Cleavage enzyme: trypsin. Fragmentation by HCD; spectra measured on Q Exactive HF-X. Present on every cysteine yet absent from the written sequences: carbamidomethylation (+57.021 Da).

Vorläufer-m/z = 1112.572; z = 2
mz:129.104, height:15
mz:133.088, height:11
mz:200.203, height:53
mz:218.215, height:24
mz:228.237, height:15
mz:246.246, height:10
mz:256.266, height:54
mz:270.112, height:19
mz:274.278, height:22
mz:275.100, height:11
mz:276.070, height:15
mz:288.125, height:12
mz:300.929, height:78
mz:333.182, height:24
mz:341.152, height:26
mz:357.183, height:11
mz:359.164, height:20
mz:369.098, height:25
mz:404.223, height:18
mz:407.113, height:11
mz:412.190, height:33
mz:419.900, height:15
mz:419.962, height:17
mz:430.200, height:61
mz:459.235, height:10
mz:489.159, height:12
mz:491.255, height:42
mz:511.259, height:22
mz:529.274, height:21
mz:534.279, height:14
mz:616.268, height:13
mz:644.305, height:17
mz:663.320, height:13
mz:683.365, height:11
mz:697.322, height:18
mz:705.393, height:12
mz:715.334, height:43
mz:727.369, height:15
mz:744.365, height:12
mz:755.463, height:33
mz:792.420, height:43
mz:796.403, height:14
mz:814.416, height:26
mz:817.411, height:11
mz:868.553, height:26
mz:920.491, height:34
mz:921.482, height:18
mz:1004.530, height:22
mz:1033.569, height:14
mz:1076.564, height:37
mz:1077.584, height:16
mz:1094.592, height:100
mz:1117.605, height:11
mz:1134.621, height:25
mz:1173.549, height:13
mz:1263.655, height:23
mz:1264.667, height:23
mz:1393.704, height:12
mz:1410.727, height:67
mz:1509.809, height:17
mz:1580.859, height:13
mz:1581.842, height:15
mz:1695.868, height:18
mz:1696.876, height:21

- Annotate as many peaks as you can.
  333.182: y3 +GEK | 404.223: y4 +A | 491.255: y5 +S | 705.393: y7 +TL | 792.420: y8 +S | 920.491: y9 +Q | 1033.569: y10 +I | 1134.621: y11 +T | 1263.655: y12 +E | 1410.727: y13 +F | 1509.809: y14 +V | 1580.859: y15 +A | 1695.868: y16 +D | 288.125: b3 +DAT | 359.164: b4 +A | 430.200: b5 +A | 529.274: b6 +V | 644.305: b7 +D | 715.334: b8 +A | 814.416: b9 +V | 129.104: y1-H2O | 1117.605: y11-NH3 | 1393.704: y13-NH3 | 270.112: b3-H2O | 341.152: b4-H2O | 412.190: b5-H2O | 511.259: b6-H2O | 697.322: b8-H2O | 796.403: b9-H2O | 1173.549: b12-H2O | 357.183: internal AAVD | 1264.667: y12 M+1 | 1696.876: y16 M+1

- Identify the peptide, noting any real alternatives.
  DATAAVDAVFETIQSTLSAGEK
Est. probability: 0.99
Looks chimeric with: CDMVDDEELLELVEMEVR [z=2] - 276.070: b2 | 407.113: b3 | 534.279: y4 | 663.320: y5 | 1004.530: y8